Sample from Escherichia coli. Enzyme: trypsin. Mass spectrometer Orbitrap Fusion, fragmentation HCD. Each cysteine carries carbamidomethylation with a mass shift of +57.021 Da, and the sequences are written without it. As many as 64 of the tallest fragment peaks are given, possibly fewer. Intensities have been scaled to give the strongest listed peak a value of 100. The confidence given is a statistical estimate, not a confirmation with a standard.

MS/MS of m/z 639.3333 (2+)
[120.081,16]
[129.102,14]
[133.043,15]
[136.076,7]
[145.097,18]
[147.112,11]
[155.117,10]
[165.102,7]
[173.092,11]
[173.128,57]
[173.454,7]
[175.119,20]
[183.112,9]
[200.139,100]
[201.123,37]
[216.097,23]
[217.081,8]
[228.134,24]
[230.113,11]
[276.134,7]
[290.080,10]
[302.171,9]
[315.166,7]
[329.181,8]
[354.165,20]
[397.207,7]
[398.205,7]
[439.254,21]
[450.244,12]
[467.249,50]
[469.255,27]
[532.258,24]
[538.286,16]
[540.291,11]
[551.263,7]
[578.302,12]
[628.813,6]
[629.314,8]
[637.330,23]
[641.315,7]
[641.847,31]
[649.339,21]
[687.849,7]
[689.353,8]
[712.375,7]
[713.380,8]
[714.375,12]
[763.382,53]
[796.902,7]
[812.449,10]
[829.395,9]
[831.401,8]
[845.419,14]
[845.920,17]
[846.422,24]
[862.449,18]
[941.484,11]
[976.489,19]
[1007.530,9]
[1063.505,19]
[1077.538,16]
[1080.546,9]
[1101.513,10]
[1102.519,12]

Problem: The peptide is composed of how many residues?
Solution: 11 residues long.

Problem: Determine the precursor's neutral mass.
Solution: Neutral mass: 1276.652 Da; formula: (m/z − 1.00728) × 2.

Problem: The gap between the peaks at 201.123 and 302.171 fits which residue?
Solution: The match is threonine (T): gap 101.048, residue mass 101.048.

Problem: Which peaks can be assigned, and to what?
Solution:
120.081,imm F
173.128,a2
175.119,y1
183.112,b2-H2O
201.123,b2
302.171,b3
315.166,internal TNV
329.181,internal LTN
398.205,b4-H2O
450.244,y3
578.302,y4
649.339,y5
763.382,y6
845.419,y7-NH3
862.449,y7
976.489,y8
1077.538,y9

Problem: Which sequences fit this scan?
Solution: {"SLTNVNAQFQR": "very high, 99%"}